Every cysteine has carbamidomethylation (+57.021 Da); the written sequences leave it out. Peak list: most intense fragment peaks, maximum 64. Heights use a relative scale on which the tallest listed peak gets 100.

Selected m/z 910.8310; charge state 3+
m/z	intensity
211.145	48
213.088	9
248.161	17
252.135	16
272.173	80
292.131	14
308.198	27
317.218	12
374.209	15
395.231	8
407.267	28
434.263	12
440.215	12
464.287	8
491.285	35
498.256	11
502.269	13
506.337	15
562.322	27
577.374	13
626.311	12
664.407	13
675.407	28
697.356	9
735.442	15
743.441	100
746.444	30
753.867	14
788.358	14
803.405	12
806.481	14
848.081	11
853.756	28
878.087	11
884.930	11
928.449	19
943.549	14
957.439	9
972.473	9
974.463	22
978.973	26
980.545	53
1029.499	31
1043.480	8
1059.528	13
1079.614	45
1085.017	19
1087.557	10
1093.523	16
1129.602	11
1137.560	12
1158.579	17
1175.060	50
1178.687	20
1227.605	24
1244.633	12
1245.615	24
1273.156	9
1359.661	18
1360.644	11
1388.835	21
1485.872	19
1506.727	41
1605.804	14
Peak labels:
ion	m/z
internal PL	211.15
internal PD	213.09
y2	248.16
internal PPL	308.20
internal SPPL	395.23
internal PPLV	407.27
y4	434.26
internal PDVQ	440.22
y5	491.29
b5	498.26
internal PPLVV	506.34
y6	562.32
b6	626.31
y7	675.41
b7	697.36
y15(2+)	743.44
y8	746.44
b9-NH3	957.44
b9	974.46
y10	980.55
y11	1079.61
b11	1158.58
y12	1178.69
b12-H2O	1227.61
b12	1245.62
y15	1485.87
Putative peptide: VSPDVQANYLASPPLVVAYALAGSVTK, 99%
Theoretical neutral mass: 2729.4640 Da | Mass error: +2.6 ppm | Intensity explained: 49% | Bond coverage: 15 of 26 | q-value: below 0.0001 | Stretches of unproven order: V1-V5, N8-Y9, L10-A11, P13-L15, A18-Y19, S24-V25, T26-K27
Probably mixed in: ATPIYQTTSYVFDDADHAASLFGLK [z=3] - y3 317.22, y4 464.29, y5 577.37, y6 664.41, y7 735.44, y8 806.48, y11 1129.60, y12 1244.63, y13 1359.66, y14 1506.73, y15 1605.80

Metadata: Digestion of the proteins employed trypsin. Instrument | Q Exactive.